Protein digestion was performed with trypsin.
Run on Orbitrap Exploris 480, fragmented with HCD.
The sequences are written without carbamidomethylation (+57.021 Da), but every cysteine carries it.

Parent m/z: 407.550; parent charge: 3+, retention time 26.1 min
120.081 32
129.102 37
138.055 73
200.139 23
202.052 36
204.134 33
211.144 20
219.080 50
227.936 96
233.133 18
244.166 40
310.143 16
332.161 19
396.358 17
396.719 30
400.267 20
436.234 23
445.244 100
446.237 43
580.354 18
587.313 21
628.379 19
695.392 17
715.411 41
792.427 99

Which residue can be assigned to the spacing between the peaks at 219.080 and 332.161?
The match is leucine or isoleucine (L/I): gap 113.081, residue mass 113.084.

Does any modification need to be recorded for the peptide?
Yes. Modification list: oxidation on M2.

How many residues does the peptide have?
11 residues.

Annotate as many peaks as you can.
mz,ion
204.134,y2+ +GK
580.354,y5+ +TFK
792.427,y7+ +PD
396.719,y7++
445.244,y8++ +P
219.080,b2+ +AM[Oxidation]
332.161,b3+ +L
129.102,y1-H2O+
436.234,y8-H2O++
211.144,internal LP
310.143,internal PPD
120.081,imm F

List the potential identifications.
AM[Oxidation]LPPDTFKGK [secure]

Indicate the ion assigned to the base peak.
That peak, m/z 445.244, is y8++: the last 8 residues (PPDTFKGK), charge 2+.

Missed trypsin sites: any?
Missed sites: 1, after K9.

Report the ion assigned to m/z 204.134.
What appears at m/z 204.134 is y2+, namely the last 2 residues (GK), charge 1+.